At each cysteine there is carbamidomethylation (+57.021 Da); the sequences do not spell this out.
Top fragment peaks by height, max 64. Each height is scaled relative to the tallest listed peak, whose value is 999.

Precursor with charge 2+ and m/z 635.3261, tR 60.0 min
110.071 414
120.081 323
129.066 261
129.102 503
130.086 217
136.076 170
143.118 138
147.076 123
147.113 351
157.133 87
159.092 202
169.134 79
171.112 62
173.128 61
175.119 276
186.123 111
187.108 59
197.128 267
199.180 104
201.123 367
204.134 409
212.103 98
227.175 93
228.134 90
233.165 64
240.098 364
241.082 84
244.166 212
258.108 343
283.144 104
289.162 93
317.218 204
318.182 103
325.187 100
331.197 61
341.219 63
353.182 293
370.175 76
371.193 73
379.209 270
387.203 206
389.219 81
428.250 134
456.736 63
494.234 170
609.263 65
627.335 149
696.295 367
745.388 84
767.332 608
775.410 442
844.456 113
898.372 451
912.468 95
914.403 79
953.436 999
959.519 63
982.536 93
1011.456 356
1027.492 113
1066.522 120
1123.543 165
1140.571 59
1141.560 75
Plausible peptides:
1. FYLREEDIGK (prob. 70%)
2. M[Oxidation]GRTACFILGK (prob. 10%)
The fragments do not clearly separate these candidates.
Observed mass: 1268.638 Da
Identified fragments under the best match:
147.113,y1
204.134,y2
317.218,y3
959.519,y8
953.436,b7
1066.522,b8
1123.543,b9
129.102,y1-H2O
130.086,y1-NH3
186.123,y2-H2O
187.108,y2-NH3
283.144,a2
120.081,imm. F
136.076,imm. Y

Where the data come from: The origin of the sample is Bos taurus. Experimental condition: material: rod outer segment membranes. Digestion enzyme: trypsin. Which instrument and fragmentation? Orbitrap Exploris 480 and HCD.